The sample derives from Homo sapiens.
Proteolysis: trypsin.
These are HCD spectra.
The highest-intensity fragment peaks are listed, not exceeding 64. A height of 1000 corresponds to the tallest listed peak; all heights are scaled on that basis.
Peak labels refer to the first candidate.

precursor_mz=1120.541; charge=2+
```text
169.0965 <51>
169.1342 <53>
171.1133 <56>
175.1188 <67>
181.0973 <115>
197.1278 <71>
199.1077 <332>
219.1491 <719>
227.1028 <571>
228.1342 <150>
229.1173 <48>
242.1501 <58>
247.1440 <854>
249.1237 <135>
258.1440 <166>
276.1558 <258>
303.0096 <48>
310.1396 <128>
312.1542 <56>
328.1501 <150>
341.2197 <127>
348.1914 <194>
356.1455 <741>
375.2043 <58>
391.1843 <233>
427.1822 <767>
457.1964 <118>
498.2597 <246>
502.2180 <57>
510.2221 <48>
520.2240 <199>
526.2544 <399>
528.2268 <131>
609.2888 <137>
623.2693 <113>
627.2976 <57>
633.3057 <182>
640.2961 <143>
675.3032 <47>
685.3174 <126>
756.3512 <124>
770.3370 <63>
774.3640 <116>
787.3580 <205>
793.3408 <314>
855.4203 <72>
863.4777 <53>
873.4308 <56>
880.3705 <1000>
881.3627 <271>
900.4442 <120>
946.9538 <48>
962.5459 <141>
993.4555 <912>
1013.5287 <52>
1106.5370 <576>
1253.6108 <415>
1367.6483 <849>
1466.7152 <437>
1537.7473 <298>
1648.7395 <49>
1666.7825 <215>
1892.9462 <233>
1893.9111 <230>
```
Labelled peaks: {"171.1133": "int(AV)", "181.0973": "int(TP-H2O)", "199.1077": "int(TP)", "219.1491": "a2", "227.1028": "int(PE)", "247.1440": "b2", "249.1237": "int(FT)", "258.1440": "y2-H2O", "276.1558": "y2", "310.1396": "int(TPE-H2O)", "328.1501": "int(TPE)", "348.1914": "b3", "356.1455": "int(PEE)", "375.2043": "int(NFI)", "391.1843": "y3", "427.1822": "int(PEEA)", "502.2180": "y4-H2O", "520.2240": "y4", "627.2976": "y10 2+", "633.3057": "y5", "640.2961": "int(PEEAVN)", "685.3174": "b6-H2O", "756.3512": "b7-H2O", "774.3640": "b7", "793.3408": "y6", "855.4203": "b8-H2O", "873.4308": "b8", "880.3705": "y7", "946.9538": "y16 2+", "993.4555": "y8", "1106.5370": "y9", "1253.6108": "y10", "1367.6483": "y11", "1466.7152": "y12", "1537.7473": "y13", "1666.7825": "y14"}
Peptide call: VFTPEEAVNFILSC[Carbamidomethyl]LEDEK
ID confidence: 99%
Mods: carbamidomethylation on C14
Theoretical neutral mass: 2239.0719 Da
Matched intensity: 78%
Bonds covered: 15 of 18
Protein: Integrin-linked kinase-associated serine/threonine phosphatase 2C (ILKAP, Q9H0C8)
Protein positions: 331-349
Taxon: Homo sapiens
Order not shown by the fragments: V1-F2, P4-E5, E18-K19